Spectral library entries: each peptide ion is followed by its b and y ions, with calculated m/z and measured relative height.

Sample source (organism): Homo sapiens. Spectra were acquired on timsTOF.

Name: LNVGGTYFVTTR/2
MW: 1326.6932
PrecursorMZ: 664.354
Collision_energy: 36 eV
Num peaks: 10
327.203 85 b3
377.214 70 y3
476.283 57 y4
623.351 100 y5
786.414 11 y6
887.462 45 y7
944.484 42 y8
1001.505 47 y9
1100.573 69 y10
1214.616 25 y11

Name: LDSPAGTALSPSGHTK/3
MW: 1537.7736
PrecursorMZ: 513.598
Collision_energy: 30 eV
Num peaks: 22
229.118 39 b2
248.160 32 y2
316.150 18 b3
357.182 54 y7 2+
385.219 36 y3
442.241 25 y4
449.243 72 y9 2+
484.240 27 b5
529.273 73 y5
541.262 46 b6
612.323 45 y13 2+
626.326 41 y6
642.309 54 b7
655.839 56 y14 2+
713.346 41 b8
713.352 75 y15 2+
713.358 74 y7
826.430 28 b9
826.442 100 y8
897.479 26 y9
913.463 34 b10
998.527 6 y10

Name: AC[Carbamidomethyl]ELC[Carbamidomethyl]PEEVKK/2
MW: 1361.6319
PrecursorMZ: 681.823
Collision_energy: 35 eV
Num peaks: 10
232.075 62 b2
361.118 84 b3
374.276 46 y3
474.202 82 b4
503.319 61 y4
632.361 100 y5
729.414 82 y6
889.445 42 y7
1002.529 17 y8
1131.571 35 y9

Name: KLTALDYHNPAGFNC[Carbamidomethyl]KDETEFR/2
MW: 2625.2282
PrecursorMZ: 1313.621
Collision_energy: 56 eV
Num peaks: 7
642.382 57 b6
681.320 52 y5
796.347 70 y6
805.445 100 b7
942.504 47 b8
1056.547 67 b9
1084.473 63 y8

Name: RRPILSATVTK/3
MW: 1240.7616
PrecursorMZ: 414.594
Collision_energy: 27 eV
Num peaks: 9
313.210 49 b2
362.235 65 b6 2+
397.753 100 b7 2+
448.277 68 y4
448.277 87 b8 2+
497.811 55 b9 2+
606.346 23 y6
794.500 45 b7
832.514 91 y8

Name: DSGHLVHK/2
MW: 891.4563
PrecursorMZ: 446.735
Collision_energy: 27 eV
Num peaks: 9
284.172 100 y2
383.240 79 y3
397.147 93 b4
496.324 63 y4
510.231 74 b5
609.299 67 b6
633.383 44 y5
690.405 52 y6
746.358 52 b7

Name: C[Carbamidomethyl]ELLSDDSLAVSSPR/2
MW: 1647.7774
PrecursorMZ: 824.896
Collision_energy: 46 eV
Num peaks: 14
290.081 18 b2
403.165 100 b3
446.236 60 y4
516.249 66 b4
545.304 39 y5
603.281 46 b5
616.341 32 y6
729.425 51 y7
816.457 84 y8
931.484 15 y9
1046.511 48 y10
1133.543 39 y11
1246.627 15 y12
1359.711 50 y13

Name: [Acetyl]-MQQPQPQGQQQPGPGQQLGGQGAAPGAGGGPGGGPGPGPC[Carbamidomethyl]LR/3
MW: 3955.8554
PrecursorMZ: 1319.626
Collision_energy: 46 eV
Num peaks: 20
302.117 32 b2
430.175 41 b3
484.243 28 y10 2+
655.287 33 b5
699.361 38 y6
756.382 16 y7
759.368 100 y18 2+
794.886 78 y19 2+
853.435 39 y8
858.915 39 y21 2+
880.398 36 b7
910.456 12 y9
967.478 42 y10
979.966 28 y24 2+
1065.478 19 b9
1121.552 30 y12
1193.537 31 b10
1318.641 30 y31 2+
1321.595 38 b11
1517.728 22 y18

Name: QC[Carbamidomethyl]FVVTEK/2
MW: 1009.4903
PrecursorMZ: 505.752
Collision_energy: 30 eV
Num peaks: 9
276.155 31 y2
377.203 48 y3
436.165 48 b3
476.271 100 y4
535.233 39 b4
575.340 79 y5
722.408 64 y6
864.392 28 b7
882.439 31 y7

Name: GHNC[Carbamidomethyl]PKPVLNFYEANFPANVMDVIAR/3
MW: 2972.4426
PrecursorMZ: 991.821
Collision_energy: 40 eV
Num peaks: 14
458.309 38 y4
543.292 45 y10 2+
566.214 37 b5
616.826 88 y11 2+
632.816 42 b11 2+
704.376 67 y6
714.348 100 b12 2+
778.869 37 b13 2+
814.388 30 b14 2+
871.409 48 b15 2+
890.430 20 b8
944.944 49 b16 2+
988.524 69 y9
1085.577 72 y10

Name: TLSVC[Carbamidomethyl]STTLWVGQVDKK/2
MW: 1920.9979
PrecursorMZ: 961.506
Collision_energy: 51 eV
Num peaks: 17
302.171 65 b3
390.235 26 y3
401.239 46 b4
489.303 41 y4
561.270 66 b5
617.362 35 y5
674.383 100 y6
749.350 39 b7
773.452 25 y7
850.398 79 b8
959.531 24 y8
963.482 35 b9
1072.615 97 y9
1173.663 36 y10
1248.629 45 b11
1274.710 47 y11
1361.742 10 y12